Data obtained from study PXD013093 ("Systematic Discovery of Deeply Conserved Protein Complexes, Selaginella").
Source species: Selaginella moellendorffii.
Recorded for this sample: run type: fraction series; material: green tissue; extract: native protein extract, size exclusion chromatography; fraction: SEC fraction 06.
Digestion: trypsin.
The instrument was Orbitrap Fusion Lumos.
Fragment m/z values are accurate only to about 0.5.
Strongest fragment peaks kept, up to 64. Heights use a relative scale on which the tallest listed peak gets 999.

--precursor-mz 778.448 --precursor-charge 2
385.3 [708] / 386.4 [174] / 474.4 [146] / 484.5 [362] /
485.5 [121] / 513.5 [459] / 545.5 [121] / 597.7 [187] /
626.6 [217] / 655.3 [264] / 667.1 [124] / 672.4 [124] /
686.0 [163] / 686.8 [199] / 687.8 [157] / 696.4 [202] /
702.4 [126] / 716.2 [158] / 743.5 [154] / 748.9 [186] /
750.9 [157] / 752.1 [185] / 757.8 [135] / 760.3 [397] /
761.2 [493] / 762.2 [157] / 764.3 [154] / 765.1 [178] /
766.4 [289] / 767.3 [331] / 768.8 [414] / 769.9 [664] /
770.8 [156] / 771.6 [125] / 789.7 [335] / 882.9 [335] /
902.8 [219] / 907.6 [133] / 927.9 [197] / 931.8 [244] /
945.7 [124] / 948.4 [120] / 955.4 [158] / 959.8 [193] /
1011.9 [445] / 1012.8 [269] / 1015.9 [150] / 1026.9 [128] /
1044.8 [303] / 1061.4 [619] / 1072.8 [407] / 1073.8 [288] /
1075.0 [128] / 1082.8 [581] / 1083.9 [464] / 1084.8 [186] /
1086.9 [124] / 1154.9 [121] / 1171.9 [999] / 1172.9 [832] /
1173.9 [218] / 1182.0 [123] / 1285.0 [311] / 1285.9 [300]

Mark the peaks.
484.5 → y4
597.7 → y5
1011.9 → y9
1082.8 → y10
1182.0 → y11
686.8 → y12^2+
474.4 → b4
545.5 → b5
959.8 → b9
1072.8 → b10
1171.9 → b11
1285.0 → b12
769.9 → precursor-H2O^2+
485.5 → y4 M+1
1012.8 → y9 M+1
1073.8 → b10 M+1
1083.9 → y10 M+1
1172.9 → b11 M+1
1285.9 → b12 M+1

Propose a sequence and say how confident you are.
LAW[Trp->Kynurenin]VAGDELLVLPR
ID confidence: 85%
Competing matches: none of these, probability 15%

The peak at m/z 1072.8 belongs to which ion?
At m/z 1072.8: b10, corresponding to the first 10 residues (LAWVAGDELL), charge 1+.

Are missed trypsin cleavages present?
Missed cleavages: none.

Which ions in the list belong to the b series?
b4, b5, b9, b10, b11 and b12.